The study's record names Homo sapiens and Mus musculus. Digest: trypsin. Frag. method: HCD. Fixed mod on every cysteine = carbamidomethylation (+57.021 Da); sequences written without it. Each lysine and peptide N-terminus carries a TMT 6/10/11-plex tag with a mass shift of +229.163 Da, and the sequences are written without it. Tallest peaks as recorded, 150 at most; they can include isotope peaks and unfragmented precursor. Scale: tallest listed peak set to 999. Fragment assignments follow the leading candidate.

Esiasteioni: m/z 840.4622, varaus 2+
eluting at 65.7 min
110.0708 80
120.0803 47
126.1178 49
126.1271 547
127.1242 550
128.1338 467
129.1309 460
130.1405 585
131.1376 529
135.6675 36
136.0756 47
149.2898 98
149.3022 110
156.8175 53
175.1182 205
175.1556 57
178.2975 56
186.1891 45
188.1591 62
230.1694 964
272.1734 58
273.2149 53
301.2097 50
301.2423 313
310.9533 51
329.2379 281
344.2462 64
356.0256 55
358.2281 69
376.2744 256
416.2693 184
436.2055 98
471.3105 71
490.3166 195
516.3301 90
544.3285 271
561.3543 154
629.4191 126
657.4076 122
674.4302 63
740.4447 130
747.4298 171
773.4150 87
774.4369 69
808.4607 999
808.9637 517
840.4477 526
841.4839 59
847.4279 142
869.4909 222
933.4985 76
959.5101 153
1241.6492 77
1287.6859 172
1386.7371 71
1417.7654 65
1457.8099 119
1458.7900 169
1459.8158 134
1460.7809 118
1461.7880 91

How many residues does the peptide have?
The peptide has 10 residues.

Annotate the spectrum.
y1 +K (376.2744); y2 +N (490.3166); y3 +A (561.3543); y4 +W (747.4298); b1 +V (329.2379); b2 +S (416.2693); b3 +Q (544.3285); b4 +L (657.4076); y6-CH4SO (959.5101); y9-CH4SO (1287.6859); b5-CH4SO (740.4447); b6-CH4SO (869.4909); a1 (301.2423); a3 (516.3301); a4 (629.4191); p-CH4SO²⁺ (808.4607); cleaved tag (230.1694); reporter (126.1178); reporter (126.1271); reporter (127.1242); reporter (128.1338); reporter (129.1309); reporter (130.1405); reporter (131.1376); p-CH4SO²⁺ iso1 (808.9637)

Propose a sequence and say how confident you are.
VSQLM[+15.9949]EWANK, confident

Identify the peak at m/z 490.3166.
m/z 490.3166, ion y2, the last 2 residues (NK), charge 1+.

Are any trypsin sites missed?
No, none.

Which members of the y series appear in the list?
y1, y2, y3 and y4.